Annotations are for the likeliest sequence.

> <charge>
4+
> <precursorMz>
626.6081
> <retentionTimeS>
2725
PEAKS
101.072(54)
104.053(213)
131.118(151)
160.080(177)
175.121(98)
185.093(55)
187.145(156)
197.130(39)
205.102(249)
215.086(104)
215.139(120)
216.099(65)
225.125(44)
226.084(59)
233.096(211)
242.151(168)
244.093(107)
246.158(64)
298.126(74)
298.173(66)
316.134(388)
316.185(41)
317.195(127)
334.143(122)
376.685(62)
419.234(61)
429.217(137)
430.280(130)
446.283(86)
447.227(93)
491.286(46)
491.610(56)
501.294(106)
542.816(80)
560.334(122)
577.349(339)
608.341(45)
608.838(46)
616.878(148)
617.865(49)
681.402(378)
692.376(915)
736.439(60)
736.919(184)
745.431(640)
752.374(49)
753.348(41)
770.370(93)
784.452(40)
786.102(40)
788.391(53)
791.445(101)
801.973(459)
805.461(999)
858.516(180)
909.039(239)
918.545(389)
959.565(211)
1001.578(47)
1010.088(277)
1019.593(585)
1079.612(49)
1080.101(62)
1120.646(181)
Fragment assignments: {"y1+": 175.12, "y7++": 446.28, "y9++": 560.33, "y10++": 616.88, "y11++": 681.40, "y12++": 745.43, "y13++": 801.97, "y14++": 858.52, "y15++": 909.04, "y16++": 959.57, "y17++": 1010.09, "b2+": 242.15, "b18++": 1080.10, "y12-NH3++": 736.92, "y17-NH3++": 1001.58, "b2-NH3+": 225.13, "b7-H2O+": 770.37, "int(TTL)": 316.19, "Imm-Q": 101.07}
Proposed sequence: IQNETTTLLQEILDRYKVGIR (high)
Mods: none; Mass error: +9.1 ppm; Share of listed intensity explained: 33%; Backbone bonds with an ion: 13 of 20; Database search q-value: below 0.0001; Protein's organism: Nitratidesulfovibrio vulgaris; Residues whose order the peaks leave open: I1-Q2, N3-E4, L13-D14, R15-V18, G19-I20

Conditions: Species listed for the study: Nitratidesulfovibrio vulgaris str. Hildenborough and Methanococcus maripaludis S2. The sample: material: whole cells; medium: CCMA medium, anaerobic, 37 °C; time: stationary phase. Cleavage enzyme: trypsin. Mass spectrometer Orbitrap Exploris 480, fragmentation HCD.